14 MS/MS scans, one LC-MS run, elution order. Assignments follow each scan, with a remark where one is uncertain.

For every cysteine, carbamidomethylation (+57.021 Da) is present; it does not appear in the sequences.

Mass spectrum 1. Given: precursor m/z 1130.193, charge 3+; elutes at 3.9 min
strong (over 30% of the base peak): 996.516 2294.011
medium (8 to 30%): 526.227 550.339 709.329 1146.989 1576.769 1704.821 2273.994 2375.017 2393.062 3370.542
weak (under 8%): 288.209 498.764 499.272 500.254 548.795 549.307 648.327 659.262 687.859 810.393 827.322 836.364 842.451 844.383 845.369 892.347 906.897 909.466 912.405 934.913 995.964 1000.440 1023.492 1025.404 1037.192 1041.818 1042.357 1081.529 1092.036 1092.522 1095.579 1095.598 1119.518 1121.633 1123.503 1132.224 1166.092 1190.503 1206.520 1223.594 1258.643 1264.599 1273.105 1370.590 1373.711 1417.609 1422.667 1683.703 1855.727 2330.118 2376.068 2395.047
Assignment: ETQNANWTNFYSN(+0.98)IQGFNYVPGYEYVLR
ID confidence: 75%
Could also be: something unlisted (25%)
Peaks accounted for: y2 (288.209), y8(2+) (498.764), b5-H2O (526.227), y4 (550.339), b7-NH3 (827.322), y6 (842.451), y15(2+) (909.466), y8 (996.516), y18(2+) (1092.036), y9 (1095.579), b10 (1206.520), y10 (1258.643), y21-NH3(2+) (1264.599), y21(2+) (1273.105), y13 (1576.769), y14 (1704.821), b19 (2294.011), y19 (2330.118), b20-H2O (2375.017), b20-NH3 (2376.068), b20 (2393.062)

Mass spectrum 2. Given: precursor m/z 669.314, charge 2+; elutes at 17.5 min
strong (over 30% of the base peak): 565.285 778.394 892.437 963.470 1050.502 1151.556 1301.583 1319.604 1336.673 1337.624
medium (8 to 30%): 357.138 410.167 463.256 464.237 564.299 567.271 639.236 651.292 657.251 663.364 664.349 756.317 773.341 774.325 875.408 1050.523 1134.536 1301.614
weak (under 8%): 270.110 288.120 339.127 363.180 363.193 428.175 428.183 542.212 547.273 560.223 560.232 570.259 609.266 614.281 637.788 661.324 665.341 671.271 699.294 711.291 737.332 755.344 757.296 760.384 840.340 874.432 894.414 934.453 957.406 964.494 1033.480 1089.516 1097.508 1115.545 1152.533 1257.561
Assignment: GETSANNVTTSQ(+0.98)K
ID confidence: 95%
Mods: deamidation on Q12 | Source protein: Porin family protein (D1632_11945, A0A3M7LAN6)
Peaks accounted for: b3-H2O (270.110), b3 (288.120), b4-H2O (357.138), y3 (363.193), b5-H2O (428.175), y4 (464.237), b6-H2O (542.212), y5-H2O (547.273), b6 (560.232), y5 (565.285), y11-H2O(2+) (567.271), b7-NH3 (657.251), y6 (664.349), b8-H2O (755.344), b8-NH3 (756.317), y7-H2O (760.384), b8 (773.341), y7 (778.394), y8-H2O (874.432), y8-NH3 (875.408), y8 (892.437), y9 (963.470), y10-NH3 (1033.480), y10 (1050.502), y11-NH3 (1134.536), y11 (1151.556), parent (1337.624)

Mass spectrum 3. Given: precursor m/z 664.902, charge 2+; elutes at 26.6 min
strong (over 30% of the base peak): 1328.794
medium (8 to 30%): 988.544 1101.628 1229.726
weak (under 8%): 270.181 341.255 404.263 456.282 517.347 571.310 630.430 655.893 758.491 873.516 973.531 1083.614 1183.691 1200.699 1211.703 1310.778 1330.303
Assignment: VKIDN(+0.98)QIITRK
ID confidence: 99%
Mods: deamidation on N5 | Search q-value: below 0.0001
Peaks accounted for: b3 (341.255), y3 (404.263), b4 (456.282), y4 (517.347), b5 (571.310), y5 (630.430), parent-H2O(2+) (655.893), y6 (758.491), y7 (873.516), y8 (988.544), y9-H2O (1083.614), y9 (1101.628), y10-H2O (1211.703), y10 (1229.726), parent (1328.794)

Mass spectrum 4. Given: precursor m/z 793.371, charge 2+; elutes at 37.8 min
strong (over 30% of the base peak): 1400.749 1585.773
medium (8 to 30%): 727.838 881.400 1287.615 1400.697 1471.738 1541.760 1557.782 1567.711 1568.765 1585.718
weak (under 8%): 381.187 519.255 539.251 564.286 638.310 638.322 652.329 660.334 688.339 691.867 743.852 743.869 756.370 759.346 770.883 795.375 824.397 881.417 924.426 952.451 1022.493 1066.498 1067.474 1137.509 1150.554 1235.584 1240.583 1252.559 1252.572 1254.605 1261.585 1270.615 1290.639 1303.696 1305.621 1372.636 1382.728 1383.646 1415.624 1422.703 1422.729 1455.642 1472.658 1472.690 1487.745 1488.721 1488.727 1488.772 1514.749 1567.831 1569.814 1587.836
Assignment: IGYNAN(+0.98)AGWVDNYK
ID confidence: 65%
Could also be: IGYN(+0.98)ANAGWVDNYK (25%)
Source protein: 1-phosphatidylinositol phosphodiesterase (D1632_04085, A0A3M7LGE2)
Peaks accounted for for the leading candidate: b5 (519.255), y4 (539.251), y5 (638.310), y6 (824.397), y7 (881.417), y8 (952.451), y9 (1067.474), y11 (1252.559), y12 (1415.624), y13-NH3 (1455.642), y13 (1472.658)

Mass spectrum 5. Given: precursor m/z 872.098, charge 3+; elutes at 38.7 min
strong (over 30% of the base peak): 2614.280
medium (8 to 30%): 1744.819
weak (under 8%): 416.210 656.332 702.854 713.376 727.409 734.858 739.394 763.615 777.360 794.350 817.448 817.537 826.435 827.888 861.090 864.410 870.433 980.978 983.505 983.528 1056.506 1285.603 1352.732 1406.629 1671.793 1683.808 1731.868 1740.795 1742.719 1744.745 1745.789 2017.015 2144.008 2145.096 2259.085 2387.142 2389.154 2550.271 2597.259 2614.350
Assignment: NLKNDAVDIYPSQ(+0.98)VKDM(+15.99)MTISSK
ID confidence: 40%
Could also be: NLKNDAVDIYPSQ(+0.98)VKDMM(+15.99)TISSK (35%); something unlisted (25%)
Peaks accounted for for the leading candidate: b6 (656.332), y13-CH4SO(2+) (702.854), y13(2+) (734.858), y15-NH3(2+) (864.410), b8 (870.433), b9 (983.505), y9 (1056.506), y15 (1744.819), y20 (2259.085), y21 (2387.142), parent (2614.280)

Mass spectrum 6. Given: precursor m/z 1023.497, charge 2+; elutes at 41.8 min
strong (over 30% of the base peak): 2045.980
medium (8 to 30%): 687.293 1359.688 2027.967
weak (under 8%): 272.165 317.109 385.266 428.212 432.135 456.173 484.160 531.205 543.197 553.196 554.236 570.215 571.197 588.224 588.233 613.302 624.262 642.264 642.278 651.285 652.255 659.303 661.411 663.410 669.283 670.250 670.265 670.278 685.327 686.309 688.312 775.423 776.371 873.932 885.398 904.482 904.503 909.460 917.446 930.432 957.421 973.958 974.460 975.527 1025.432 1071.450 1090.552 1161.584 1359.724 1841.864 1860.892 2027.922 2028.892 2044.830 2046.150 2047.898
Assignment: VSN(+0.98)NN(+0.98)GVPTADAGADYIIPR
ID confidence: 40%
Could also be: VSNN(+0.98)N(+0.98)GVPTADAGADYIIPR (40%); VSN(+0.98)N(+0.98)NGVPTADAGADYIIPR (15%)
Peaks accounted for for the leading candidate: int SN(+0.98)N (317.109), int SN(+0.98)NN(+0.98) (432.135), b5 (531.205), b6-H2O (570.215), b6-NH3 (571.197), b6 (588.224), a7 (659.303), y5 (661.411), b7-H2O (669.283), b7-NH3 (670.265), b7 (687.293), b9 (885.398), y8 (904.482), y18(2+) (930.432), y19(2+) (973.958), y19(2+) isotope (974.460), y9 (975.527), b11 (1071.450), y10 (1090.552), y11 (1161.584), y13 (1359.688), y18-H2O (1841.864), parent (2045.980)

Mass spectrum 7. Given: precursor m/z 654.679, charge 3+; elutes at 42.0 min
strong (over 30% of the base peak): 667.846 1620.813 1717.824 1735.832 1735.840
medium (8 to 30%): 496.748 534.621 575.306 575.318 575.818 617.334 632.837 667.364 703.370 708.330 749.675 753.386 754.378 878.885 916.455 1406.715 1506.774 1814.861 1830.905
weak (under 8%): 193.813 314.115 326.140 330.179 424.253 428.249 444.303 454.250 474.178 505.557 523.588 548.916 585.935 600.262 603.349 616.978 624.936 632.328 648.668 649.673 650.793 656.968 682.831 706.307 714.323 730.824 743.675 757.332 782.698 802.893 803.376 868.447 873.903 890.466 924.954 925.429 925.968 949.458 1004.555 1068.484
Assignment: LLDNTAADQLNFSN(+0.98)LRR
ID confidence: 65%
Could also be: LLDNTAADQLN(+0.98)FSNLRR (20%); LLDNTAADQ(+0.98)LNFSNLRR (10%)
Source protein: T9SS C-terminal target domain-containing protein (D1632_04700, A0A3M7LCL1)
Peaks accounted for for the leading candidate: y3 (444.303), y7(2+) (454.250), y16(3+) (616.978), y10(2+) (632.328), parent-H2O(3+) (648.668), y11(2+) (667.846), y12(2+) (703.370), y16-NH3(2+) (916.455), y16(2+) (924.954), b9-NH3 (925.429), y13 (1506.774), y14 (1620.813), y15-H2O (1717.824), y15 (1735.832), y16-H2O (1830.905)

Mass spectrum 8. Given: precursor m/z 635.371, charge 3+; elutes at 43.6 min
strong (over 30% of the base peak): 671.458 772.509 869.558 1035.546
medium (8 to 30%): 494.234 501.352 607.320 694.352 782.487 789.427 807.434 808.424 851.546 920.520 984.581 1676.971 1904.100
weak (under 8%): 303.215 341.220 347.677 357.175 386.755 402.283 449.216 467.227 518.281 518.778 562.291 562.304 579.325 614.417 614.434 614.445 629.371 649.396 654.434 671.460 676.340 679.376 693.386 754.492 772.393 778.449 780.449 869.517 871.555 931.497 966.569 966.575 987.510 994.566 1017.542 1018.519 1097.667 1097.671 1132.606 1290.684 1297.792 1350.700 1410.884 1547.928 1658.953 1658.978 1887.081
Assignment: N(+0.98)IQHISIIDPTGIVVKR
ID confidence: 80%
Could also be: NIQ(+0.98)HISIIDPTGIVVKR (15%)
Peaks accounted for for the leading candidate: y2 (303.215), b6(2+) (347.677), b3 (357.175), y7(2+) (386.755), y3 (402.283), b4 (494.234), y4 (501.352), b9(2+) (518.281), a5 (579.325), b5 (607.320), y5 (614.434), parent-H2O(3+) (629.371), y12(2+) (649.396), y6-NH3 (654.434), y6 (671.458), b6-H2O (676.340), b13-H2O(2+) (693.386), b6 (694.352), y7-H2O (754.492), y7 (772.509), b7-H2O (789.427), b7 (807.434), y8-H2O (851.546), y8 (869.558), b8 (920.520), y9-H2O (966.575), y9 (984.581), b9-H2O (1017.542), b9-NH3 (1018.519), b9 (1035.546), y10 (1097.667), b10 (1132.606), b12 (1290.684), y12 (1297.792), y13 (1410.884), y14 (1547.928), y15-NH3 (1658.953), parent (1904.100)

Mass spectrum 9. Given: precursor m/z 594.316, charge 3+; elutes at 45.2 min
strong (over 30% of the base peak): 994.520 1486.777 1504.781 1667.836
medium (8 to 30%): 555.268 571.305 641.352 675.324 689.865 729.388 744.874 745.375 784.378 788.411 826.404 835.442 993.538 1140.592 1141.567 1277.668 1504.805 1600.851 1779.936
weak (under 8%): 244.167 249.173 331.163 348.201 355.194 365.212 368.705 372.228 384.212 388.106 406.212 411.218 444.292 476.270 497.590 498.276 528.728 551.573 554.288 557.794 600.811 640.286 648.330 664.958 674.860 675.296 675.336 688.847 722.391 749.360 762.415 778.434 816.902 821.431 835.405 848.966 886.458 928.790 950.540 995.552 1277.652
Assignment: IYQVHFPIDIS(-18.01)NQPK
ID confidence: 45%
Could also be: IYQVHFPID(-18.01)ISNQPK (35%); something unlisted (20%)
Source protein: T9SS C-terminal target domain-containing protein (D1632_04245, A0A3M7LGH3)
Peaks accounted for for the leading candidate: y2 (244.167), y3-NH3 (355.194), y3 (372.228), b5 (641.352), b11(2+) (648.330), b6 (788.411), y9 (993.538), y10 (1140.592), y11 (1277.668), y13-H2O (1486.777), y13 (1504.781), y14 (1667.836)

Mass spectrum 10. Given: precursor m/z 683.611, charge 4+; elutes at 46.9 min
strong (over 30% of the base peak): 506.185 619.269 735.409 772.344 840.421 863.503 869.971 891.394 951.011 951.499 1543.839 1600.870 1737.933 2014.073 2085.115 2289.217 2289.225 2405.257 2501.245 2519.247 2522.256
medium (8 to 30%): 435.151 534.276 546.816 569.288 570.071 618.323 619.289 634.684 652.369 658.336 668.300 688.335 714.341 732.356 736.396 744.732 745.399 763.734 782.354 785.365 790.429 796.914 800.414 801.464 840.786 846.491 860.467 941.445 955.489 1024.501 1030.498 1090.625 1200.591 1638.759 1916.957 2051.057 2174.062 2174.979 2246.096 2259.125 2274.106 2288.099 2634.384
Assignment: VIDN(+0.98)GFAIYHGPINQ(+0.98)NLKFENVVK
ID confidence: 50%
Could also be: VIDN(+0.98)GFAIYHGPIN(+0.98)QNLKFENVVK (25%); VIDNGFAIYHGPIN(+0.98)QNLKFENVVK at M+1 (5%); VIDNGFAIYHGPIN(+0.98)Q(+0.98)NLKFENVVK (5%); something unlisted (15%)
Source protein: 1-phosphatidylinositol phosphodiesterase (D1632_04085, A0A3M7LGE2)
Peaks accounted for for the leading candidate: int DN(+0.98)GF (435.151), y6 (735.409), y19(3+) (744.732), y20(3+) (763.734), y22(3+) (840.421), y15-H2O(2+) (860.467), y7 (863.503), y16(2+) (951.011), y9 (1090.625), y13 (1543.839), y14 (1600.870), y15 (1737.933), y17 (2014.073), y18 (2085.115), y20 (2289.217), y22-H2O (2501.245), y22 (2519.247)

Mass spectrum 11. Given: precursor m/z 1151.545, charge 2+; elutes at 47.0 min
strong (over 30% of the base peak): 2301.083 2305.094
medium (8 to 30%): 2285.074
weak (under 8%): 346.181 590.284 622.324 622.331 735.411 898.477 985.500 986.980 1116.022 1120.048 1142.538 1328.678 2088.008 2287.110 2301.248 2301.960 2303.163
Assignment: NTN(+0.98)GQAM(+15.99)QIDNLSYIYLGNR
ID confidence: 25%
Could also be: NTNGQAM(+15.99)Q(+0.98)IDNLSYIYLGNR (20%); NTNGQ(+0.98)AM(+15.99)QIDNLSYIYLGNR (20%); NTNGQAM(+15.99)QIDN(+0.98)LSYIYLGNR (15%); something unlisted (20%)
Peaks accounted for for the leading candidate: y3 (346.181), y5 (622.331), y6 (735.411), y7 (898.477), y8 (985.500), parent-H2O(2+) (1142.538)

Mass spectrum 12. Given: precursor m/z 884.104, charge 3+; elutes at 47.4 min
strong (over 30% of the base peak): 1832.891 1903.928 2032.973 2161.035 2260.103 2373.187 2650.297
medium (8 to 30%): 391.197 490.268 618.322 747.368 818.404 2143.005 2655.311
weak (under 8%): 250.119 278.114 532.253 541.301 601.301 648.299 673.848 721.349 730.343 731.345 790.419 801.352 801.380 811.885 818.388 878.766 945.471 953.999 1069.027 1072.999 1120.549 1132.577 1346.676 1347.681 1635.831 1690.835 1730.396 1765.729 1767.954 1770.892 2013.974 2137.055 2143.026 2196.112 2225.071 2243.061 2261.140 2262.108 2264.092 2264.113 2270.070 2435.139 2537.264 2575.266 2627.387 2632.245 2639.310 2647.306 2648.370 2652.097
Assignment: NYIVQEAPIM(+15.99)EPELQ(+0.98)AKFPEMR
ID confidence: 80%
Could also be: something unlisted (20%)
Peaks accounted for: a2 (250.119), b2 (278.114), b3 (391.197), b4 (490.268), y4 (532.253), b5-NH3 (601.301), b5 (618.322), y11(2+) (673.848), b6-NH3 (730.343), b6 (747.368), b7-NH3 (801.380), y13(2+) (811.885), b7 (818.404), y11 (1346.676), y15 (1832.891), y16 (1903.928), y17 (2032.973), y18-H2O (2143.026), y18 (2161.035), y19-CH4SO (2196.112), y19-NH3 (2243.061), y19 (2260.103), y20 (2373.187), parent (2650.297)

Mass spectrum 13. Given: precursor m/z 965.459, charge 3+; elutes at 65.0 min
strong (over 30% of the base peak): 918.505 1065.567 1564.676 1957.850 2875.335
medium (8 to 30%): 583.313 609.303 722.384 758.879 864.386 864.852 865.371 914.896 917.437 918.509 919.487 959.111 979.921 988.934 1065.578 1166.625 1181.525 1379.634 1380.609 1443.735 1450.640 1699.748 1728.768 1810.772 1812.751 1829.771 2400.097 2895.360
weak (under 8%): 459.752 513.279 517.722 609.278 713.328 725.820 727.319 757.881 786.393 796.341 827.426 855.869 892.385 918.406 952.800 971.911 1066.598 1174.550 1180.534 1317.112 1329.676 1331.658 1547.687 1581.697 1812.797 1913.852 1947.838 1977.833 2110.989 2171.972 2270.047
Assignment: KNNGVCIMDFAEANYTFPVINSNFK at M+1
ID confidence: 90%
Mods: only the fixed ones
Peaks accounted for: y8(2+) (459.752), b5 (513.279), y5 (609.303), y6 (722.384), b13(2+) (725.820), y13(2+) (757.881), b7 (786.393), b15-NH3(2+) (855.869), b15(2+) (864.386), b16(2+) (914.896), b8 (917.437), y8 (918.505), parent-H2O(3+) (959.111), b17-NH3(2+) (979.921), y9 (1065.578), y10 (1166.625), y23-H2O(2+) (1317.112), y11 (1329.676), b12 (1379.634), y12 (1443.735), b13 (1450.640), b14-NH3 (1547.687), b14 (1564.676), b16-H2O (1810.772), b17-H2O (1957.850), b19 (2171.972)

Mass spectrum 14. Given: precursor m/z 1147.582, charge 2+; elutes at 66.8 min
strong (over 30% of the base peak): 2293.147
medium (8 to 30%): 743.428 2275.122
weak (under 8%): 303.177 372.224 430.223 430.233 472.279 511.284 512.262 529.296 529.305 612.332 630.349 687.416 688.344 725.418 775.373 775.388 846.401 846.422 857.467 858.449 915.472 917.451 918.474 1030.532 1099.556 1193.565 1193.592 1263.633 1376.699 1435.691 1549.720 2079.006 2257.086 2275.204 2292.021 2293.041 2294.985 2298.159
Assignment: ITSQVTLNGN(+0.98)AYIAASGCVPQK at M+1
ID confidence: 90%
Mods: deamidation on N10
Peaks accounted for: y3 (372.224), b4 (430.233), b5-H2O (511.284), b5-NH3 (512.262), b5 (529.296), b6-H2O (612.332), b6 (630.349), y6 (688.344), b7-H2O (725.418), b7 (743.428), y7 (775.373), y8 (846.422), b8 (857.467), y9 (917.451), y10 (1030.532), y11 (1193.592), b12 (1263.633), b13 (1376.699), y20 (2079.006), parent (2293.147)

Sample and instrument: Material from Chryseobacterium nematophagum was analysed. Experimental condition: material: culture supernatant (secreted proteins); genotype: wild type; time: overnight culture; extract: TCA precipitation. The proteins were cleaved with trypsin. The mass spectrometer was timsTOF HT.